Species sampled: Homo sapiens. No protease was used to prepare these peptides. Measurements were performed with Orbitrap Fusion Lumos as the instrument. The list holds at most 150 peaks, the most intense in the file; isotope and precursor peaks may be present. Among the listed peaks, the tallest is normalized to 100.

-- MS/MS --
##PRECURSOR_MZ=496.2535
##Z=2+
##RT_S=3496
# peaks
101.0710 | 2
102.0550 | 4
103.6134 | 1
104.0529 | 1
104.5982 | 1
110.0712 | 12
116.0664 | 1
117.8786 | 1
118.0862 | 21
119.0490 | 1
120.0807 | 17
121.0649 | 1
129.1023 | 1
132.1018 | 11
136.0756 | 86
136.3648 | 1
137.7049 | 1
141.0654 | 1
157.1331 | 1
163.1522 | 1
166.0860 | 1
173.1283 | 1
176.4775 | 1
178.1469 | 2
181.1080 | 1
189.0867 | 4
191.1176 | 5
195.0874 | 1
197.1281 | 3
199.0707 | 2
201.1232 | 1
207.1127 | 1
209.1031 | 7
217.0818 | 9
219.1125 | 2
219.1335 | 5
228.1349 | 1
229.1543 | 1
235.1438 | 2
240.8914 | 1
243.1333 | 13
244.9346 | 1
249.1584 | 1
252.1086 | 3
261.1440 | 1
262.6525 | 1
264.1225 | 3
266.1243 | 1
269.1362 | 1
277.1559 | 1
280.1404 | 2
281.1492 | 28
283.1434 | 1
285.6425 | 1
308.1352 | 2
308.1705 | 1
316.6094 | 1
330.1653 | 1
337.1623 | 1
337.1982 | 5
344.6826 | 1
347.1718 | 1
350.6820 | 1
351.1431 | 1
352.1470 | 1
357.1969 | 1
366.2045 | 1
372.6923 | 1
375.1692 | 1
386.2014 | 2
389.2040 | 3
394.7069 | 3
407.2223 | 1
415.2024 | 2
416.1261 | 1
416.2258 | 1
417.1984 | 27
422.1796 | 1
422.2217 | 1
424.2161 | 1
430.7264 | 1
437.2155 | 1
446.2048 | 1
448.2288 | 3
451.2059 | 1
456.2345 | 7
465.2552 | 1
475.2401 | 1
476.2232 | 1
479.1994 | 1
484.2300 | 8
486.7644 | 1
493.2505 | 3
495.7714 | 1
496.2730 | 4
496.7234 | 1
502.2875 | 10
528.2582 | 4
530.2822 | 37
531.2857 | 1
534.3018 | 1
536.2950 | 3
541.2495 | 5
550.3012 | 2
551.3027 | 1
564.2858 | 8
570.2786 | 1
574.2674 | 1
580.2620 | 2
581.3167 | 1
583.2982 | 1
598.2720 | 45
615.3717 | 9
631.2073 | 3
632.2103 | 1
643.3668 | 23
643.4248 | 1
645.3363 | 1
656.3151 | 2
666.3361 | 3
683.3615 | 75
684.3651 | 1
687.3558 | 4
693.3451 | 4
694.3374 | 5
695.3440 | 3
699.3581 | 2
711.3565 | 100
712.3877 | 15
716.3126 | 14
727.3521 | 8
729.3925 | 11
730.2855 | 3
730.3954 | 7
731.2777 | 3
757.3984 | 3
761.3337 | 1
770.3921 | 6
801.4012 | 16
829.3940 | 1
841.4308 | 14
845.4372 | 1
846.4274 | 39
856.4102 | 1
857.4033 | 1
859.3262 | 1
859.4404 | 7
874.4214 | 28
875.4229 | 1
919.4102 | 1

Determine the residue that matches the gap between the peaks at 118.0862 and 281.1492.
The separation is 163.0630, consistent with tyrosine (Y) at residue mass 163.0633.

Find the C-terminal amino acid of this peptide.
The residue is valine (V).

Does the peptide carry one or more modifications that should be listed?
No, none to report.

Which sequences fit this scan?
FAQHGGIYV (confidence 0.99)

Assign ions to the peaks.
[(101.0710, "Q immonium"), (110.0712, "H immonium"), (118.0862, "y1"), (120.0807, "F immonium"), (136.0756, "Y immonium"), (191.1176, "a2"), (195.0874, "int HG"), (219.1125, "b2"), (228.1349, "int GGI"), (249.1584, "int IY-CO"), (252.1086, "int HGG"), (266.1243, "int QH"), (277.1559, "int IY"), (281.1492, "y2"), (337.1623, "int AQH"), (347.1718, "b3"), (456.2345, "a4"), (484.2300, "b4"), (541.2495, "b5"), (570.2786, "a6"), (580.2620, "b6-H2O"), (598.2720, "b6"), (645.3363, "y6"), (683.3615, "a7"), (684.3651, "a7 isotope"), (693.3451, "b7-H2O"), (711.3565, "b7"), (846.4274, "a8"), (856.4102, "b8-H2O"), (874.4214, "b8"), (875.4229, "b8 isotope")]

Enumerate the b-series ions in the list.
b2, b3, b4, b5, b6, b7 and b8.

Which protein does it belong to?
1-acyl-sn-glycerol-3-phosphate acyltransferase epsilon (AGPAT5, Q9NUQ2), residues 133 to 141.

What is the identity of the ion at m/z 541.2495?
The identity of the m/z 541.2495 peak is b5: the first 5 residues (FAQHG), charge 1+.

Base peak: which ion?
m/z: 711.3565 | Ion: b7 | Description: the first 7 residues (FAQHGGI), charge 1+